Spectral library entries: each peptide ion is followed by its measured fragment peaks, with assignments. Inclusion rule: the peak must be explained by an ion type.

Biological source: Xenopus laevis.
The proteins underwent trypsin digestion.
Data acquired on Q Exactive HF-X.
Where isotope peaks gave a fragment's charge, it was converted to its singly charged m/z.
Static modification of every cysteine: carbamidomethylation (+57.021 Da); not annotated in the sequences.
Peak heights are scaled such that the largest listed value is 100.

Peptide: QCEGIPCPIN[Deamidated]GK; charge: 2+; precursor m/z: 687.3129
- mass=101.071;height=24 a1
- mass=102.055;height=17 imm(E)
- mass=129.102;height=57 y1-H2O
- mass=130.087;height=15 y1-NH3
- mass=133.043;height=16 imm(C(cam))
- mass=147.113;height=12 y1
- mass=204.134;height=27 y2
- mass=272.070;height=55 b2-NH3
- mass=289.096;height=17 b2
- mass=319.161;height=54 y3
- mass=457.151;height=15 b4-H2O
- mass=458.135;height=33 b4-NH3
- mass=468.227;height=14 int IPCP
- mass=529.297;height=88 y5
- mass=570.235;height=24 b5-H2O
- mass=583.253;height=30 int PCPIN[Deamidated]
- mass=678.305;height=17 precursor-H2O(2+)
- mass=689.328;height=13 y6
- mass=786.379;height=100 y7
Chance of being right: 99%

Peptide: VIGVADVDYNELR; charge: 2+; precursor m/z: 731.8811
- mass=129.102;height=50 int GV-CO
- mass=136.076;height=8 imm(Y)
- mass=157.097;height=18 int GV
- mass=171.113;height=17 int IG
- mass=175.120;height=9 y1
- mass=185.165;height=82 a2
- mass=213.159;height=35 b2
- mass=228.134;height=17 int GVA
- mass=270.181;height=52 b3
- mass=288.202;height=11 y2
- mass=341.218;height=12 int IGVA
- mass=694.350;height=32 y5
- mass=809.380;height=27 y6
- mass=908.447;height=21 y7
- mass=1023.474;height=27 y8
- mass=1094.508;height=89 y9
- mass=1250.601;height=100 y11
Chance of being right: 99%